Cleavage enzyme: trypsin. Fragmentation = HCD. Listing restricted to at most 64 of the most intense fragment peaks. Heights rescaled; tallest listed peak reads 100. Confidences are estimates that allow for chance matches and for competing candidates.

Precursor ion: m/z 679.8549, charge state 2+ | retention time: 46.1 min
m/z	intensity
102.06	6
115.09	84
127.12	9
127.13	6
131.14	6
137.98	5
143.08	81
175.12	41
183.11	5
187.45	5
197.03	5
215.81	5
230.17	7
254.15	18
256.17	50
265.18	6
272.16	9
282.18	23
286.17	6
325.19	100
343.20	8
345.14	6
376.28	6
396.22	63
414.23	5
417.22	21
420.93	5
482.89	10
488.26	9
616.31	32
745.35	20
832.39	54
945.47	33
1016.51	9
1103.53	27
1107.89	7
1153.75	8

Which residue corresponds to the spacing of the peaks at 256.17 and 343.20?
Difference 87.03, in line with serine (S) (residue mass 87.03).

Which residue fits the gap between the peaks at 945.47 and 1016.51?
The spacing of 71.04 matches alanine (A), whose residue mass is 71.04.

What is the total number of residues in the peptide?
12 residues in total.

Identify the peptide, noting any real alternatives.
(carb)-VISALSEQANQR
Estimated confidence: firm, 99%

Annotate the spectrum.
mz,ion
102.06,immonium E
115.09,a1
143.08,b1
175.12,y1
254.15,int. ISA-18
256.17,b2
272.16,int. ISA
325.19,b3-18
343.20,b3
345.14,int. SEQ
396.22,b4-18
414.23,b4
417.22,y3
488.26,y4
616.31,y5
745.35,y6
832.39,y7
945.47,y8
1016.51,y9
1103.53,y10

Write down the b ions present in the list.
b1, b2, b3 and b4.

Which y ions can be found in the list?
y1, y3, y4, y5, y6, y7, y8, y9 and y10.

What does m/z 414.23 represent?
m/z 414.23 is due to b4, that is, the first 4 residues (VISA), charge 1+.

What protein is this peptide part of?
Kinesin-like protein KIF14 (KIF14, Q15058), residues 636 to 647.